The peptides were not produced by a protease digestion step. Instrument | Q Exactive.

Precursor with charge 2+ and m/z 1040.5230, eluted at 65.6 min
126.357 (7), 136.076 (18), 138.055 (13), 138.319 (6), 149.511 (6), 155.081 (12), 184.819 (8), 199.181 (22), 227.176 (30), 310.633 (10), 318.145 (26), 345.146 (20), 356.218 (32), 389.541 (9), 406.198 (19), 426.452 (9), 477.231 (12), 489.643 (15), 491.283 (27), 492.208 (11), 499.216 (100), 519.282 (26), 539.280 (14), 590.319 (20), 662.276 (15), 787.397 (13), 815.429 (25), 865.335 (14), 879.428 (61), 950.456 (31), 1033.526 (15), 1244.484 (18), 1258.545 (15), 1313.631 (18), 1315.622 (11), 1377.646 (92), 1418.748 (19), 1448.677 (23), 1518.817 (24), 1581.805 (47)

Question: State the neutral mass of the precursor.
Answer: It comes to 2079.031 Da, via (m/z − 1.00728) × 2.

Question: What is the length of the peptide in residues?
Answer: It contains 17 residues.

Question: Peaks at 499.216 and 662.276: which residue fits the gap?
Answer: The residue mass of tyrosine (Y) is 163.063, which matches the gap of 163.060.

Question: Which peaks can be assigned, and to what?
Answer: 345.146 [y2]; 499.216 [y4]; 662.276 [y5]; 1377.646 [y11]; 1448.677 [y12]; 227.176 [b2]; 356.218 [b3]; 519.282 [b4]; 1418.748 [b12]; 1581.805 [b13]; 199.181 [a2]; 491.283 [a4]; 155.081 [internal PG]; 318.145 [internal YPG]; 406.198 [internal LEY]; 477.231 [internal EYIA]; 136.076 [immonium Y]

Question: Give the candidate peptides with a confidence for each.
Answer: LLEYIAPM(+15.99)TEKLYPGYY, probability 0.99